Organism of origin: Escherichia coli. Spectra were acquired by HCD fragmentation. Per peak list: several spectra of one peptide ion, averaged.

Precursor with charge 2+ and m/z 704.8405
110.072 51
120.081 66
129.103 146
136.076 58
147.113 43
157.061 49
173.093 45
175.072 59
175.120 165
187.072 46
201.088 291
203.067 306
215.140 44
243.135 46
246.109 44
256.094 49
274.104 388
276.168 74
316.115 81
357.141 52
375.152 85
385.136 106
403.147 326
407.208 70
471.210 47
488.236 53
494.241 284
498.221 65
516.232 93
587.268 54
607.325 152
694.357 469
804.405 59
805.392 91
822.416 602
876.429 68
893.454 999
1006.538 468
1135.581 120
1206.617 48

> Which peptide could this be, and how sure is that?
* SDAELAQSISMTR [very strong]

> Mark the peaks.
m/z 893.454: y8
m/z 822.416: y7
m/z 694.357: y6
m/z 1006.538: y9
m/z 274.104: b3
m/z 403.147: b4
m/z 203.067: b2
m/z 201.088: internal AE
m/z 494.241: y4
m/z 175.120: y1
m/z 607.325: y5
m/z 1135.581: y10
m/z 385.136: b4-H2O
m/z 516.232: b5
m/z 805.392: y7-NH3
m/z 375.152: a4
m/z 316.115: internal DAE
m/z 276.168: y2
m/z 407.208: y3
m/z 876.429: y8-NH3
m/z 498.221: b5-H2O
m/z 804.405: y7-H2O
m/z 175.072: a2
m/z 587.268: b6
m/z 488.236: a5
m/z 256.094: b3-H2O
m/z 1206.617: y11
m/z 243.135: internal EL
m/z 187.072: internal DA
m/z 173.093: internal AE-CO
m/z 215.140: internal EL-CO
m/z 246.109: a3

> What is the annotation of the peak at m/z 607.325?
m/z 607.325, ion y5, the last 5 residues (ISMTR), charge 1+.

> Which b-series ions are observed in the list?
b2, b3, b4, b5 and b6.

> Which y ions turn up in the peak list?
y1, y2, y3, y4, y5, y6, y7, y8, y9, y10 and y11.